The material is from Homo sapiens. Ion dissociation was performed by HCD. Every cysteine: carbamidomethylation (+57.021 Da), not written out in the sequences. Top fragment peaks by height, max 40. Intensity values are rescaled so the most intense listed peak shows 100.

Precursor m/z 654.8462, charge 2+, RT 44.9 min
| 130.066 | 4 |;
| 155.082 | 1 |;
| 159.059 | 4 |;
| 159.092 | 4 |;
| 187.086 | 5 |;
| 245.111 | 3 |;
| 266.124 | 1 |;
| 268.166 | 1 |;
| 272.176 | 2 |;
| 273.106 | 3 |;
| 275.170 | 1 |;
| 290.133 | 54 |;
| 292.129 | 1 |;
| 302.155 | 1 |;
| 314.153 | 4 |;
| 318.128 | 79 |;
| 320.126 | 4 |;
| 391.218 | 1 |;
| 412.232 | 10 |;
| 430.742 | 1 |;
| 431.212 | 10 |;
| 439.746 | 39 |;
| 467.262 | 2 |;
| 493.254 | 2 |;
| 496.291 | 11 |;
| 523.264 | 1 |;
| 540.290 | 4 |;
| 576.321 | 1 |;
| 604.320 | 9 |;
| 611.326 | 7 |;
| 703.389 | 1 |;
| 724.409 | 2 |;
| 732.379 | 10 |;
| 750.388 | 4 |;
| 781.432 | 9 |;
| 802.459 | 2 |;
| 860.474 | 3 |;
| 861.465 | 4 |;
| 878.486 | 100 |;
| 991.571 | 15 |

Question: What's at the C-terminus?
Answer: That is lysine (K).

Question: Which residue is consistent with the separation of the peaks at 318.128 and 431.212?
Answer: A gap of 113.084 fits leucine or isoleucine (L/I), residue mass 113.084.

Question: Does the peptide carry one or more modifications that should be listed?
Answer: No, none.

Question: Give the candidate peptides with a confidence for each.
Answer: MWLPGLAQHQK [99%]

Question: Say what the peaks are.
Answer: [(878.49, "y8"), (318.13, "b2"), (290.13, "a2"), (439.75, "y8++"), (991.57, "y9"), (496.29, "y9++"), (431.21, "b3"), (412.23, "y3"), (781.43, "y7"), (604.32, "internal PGLAQH"), (611.33, "y5"), (861.47, "y8-NH3"), (159.09, "imm(W)"), (540.29, "y4"), (724.41, "y6"), (467.26, "internal PGLAQ"), (275.17, "y2"), (523.26, "y4-NH3"), (266.12, "internal QH"), (155.08, "internal PG"), (391.22, "y7++"), (268.17, "internal LPG")]

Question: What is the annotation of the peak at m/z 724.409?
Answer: Peak m/z 724.409 -> y6: the last 6 residues (LAQHQK), charge 1+.

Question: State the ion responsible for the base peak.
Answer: m/z 878.486 is due to y8, that is, the last 8 residues (PGLAQHQK), charge 1+.